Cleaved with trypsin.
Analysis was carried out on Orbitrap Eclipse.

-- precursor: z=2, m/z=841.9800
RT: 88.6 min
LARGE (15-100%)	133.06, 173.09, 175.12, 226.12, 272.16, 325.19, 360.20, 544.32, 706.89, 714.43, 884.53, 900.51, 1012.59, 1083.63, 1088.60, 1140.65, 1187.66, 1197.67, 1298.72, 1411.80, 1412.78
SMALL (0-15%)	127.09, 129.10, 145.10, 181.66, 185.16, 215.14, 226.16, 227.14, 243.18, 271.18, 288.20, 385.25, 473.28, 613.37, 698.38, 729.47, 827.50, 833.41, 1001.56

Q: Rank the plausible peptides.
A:
1. TAVITGGAQGLGLAIGQR 0.99

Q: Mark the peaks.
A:
- 1197.67: y13
- 1298.72: y14
- 272.16: b3
- 884.53: y9
- 714.43: y7
- 173.09: b2
- 1140.65: y12
- 1012.59: y10
- 360.20: y3
- 1411.80: y15
- 544.32: y5
- 1083.63: y11
- 175.12: y1
- 385.25: b4
- 145.10: a2
- 473.28: y4
- 215.14: int. IT

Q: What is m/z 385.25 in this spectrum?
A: The identity of the m/z 385.25 peak is b4: the first 4 residues (TAVI), charge 1+.